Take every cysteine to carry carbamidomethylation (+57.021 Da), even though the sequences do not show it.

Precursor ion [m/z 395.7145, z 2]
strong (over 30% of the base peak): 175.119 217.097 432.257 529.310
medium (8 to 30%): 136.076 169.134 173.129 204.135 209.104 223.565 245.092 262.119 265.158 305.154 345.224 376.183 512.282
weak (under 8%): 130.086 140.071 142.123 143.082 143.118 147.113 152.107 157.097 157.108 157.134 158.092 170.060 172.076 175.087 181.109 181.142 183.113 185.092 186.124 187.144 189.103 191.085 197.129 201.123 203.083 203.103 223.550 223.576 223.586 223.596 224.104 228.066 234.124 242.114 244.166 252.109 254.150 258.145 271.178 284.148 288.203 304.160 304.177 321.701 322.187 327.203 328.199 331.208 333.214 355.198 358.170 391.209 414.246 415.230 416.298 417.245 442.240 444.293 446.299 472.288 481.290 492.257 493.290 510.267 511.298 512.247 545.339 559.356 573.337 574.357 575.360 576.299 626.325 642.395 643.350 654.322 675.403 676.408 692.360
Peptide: FNPSGIR
How sure: 0.99
Modifications: none; Formula: C35H55N11O10; Theoretical neutral mass: 789.4133 Da; Precursor error: +1.4 ppm; Intensity explained: 47%; Backbone bonds with an ion: 6 of 6; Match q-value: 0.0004; Residues the ladder does not order: none
Ion assignments:
y1+	175.12
y2+	288.20
y3+	345.22
y4+	432.26
y5+	529.31
y5++	265.16
y6+	643.35
b2+	262.12
y1-H2O+	157.11
y1-NH3+	158.09
y2-NH3+	271.18
y3-NH3+	328.20
y4-H2O+	414.25
y4-NH3+	415.23
y5-H2O+	511.30
y5-NH3+	512.28
y6-NH3+	626.33
b2-NH3+	245.09
a2+	234.12
int PS-CO	157.10
int PS	185.09
int PSG-H2O	224.10
int PSG	242.11
int SGI	258.15
int PSGI	355.20

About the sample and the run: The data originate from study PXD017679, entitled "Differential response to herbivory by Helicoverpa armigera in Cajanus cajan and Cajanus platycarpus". Organism: Cajanus cajan. Leaf proteomes of pod borer susceptible Cajanus cajan and resistant wild relative Cajanus platycarpus are compared after Helicoverpa armigera herbivory. The design likely includes control and herbivore-fed leaves at time points such as 96 h. Recorded for this sample: material: leaf. The protein sample was treated with trypsin for digestion. These spectra were measured on Q Exactive HF.